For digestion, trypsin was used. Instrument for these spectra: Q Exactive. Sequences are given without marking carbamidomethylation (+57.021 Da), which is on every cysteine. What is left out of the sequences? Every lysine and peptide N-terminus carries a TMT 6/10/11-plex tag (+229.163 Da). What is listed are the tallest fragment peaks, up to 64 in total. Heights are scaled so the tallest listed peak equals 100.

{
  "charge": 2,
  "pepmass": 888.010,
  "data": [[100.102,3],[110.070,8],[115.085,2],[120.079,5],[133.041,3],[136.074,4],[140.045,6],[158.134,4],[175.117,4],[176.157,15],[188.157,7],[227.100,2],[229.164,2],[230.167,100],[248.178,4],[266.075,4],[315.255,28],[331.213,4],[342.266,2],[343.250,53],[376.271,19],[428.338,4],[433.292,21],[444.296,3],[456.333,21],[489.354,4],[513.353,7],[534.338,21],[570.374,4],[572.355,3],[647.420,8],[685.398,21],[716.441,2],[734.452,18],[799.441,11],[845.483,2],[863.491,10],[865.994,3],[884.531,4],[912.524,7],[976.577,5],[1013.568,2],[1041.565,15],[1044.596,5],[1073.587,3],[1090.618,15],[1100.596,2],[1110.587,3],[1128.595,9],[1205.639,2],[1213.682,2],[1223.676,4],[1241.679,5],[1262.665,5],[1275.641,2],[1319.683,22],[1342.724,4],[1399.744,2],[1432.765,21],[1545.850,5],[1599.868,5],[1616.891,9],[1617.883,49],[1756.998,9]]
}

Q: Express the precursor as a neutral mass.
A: That works out to 1774.005 Da: (m/z − 1.00728) × 2.

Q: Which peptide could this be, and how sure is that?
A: IIGGDNLESLTGK
Estimated probability: 0.99

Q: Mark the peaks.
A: 230.167 (intact tag); 343.250 (b1); 315.255 (a1); 1319.683 (y11); 433.292 (y2); 456.333 (b2); 685.398 (b5); 534.338 (y3); 1432.765 (y12); 376.271 (y1); 734.452 (y5); 1090.618 (y8); 1041.565 (b8); 799.441 (b6); 863.491 (y6); 1128.595 (b9); 647.420 (y4); 513.353 (b3); 912.524 (b7); 976.577 (y7); 1241.679 (b10); 1262.665 (y10); 1342.724 (b11); 884.531 (a7); 570.374 (b4); 1223.676 (b10-H2O); 428.338 (a2); 1110.587 (b9-H2O); 1073.587 (y8-NH3); 1205.639 (y9); 1399.744 (b12); 845.483 (y6-H2O); 1100.596 (a9); 1013.568 (a8); 716.441 (y5-H2O); 1213.682 (a10)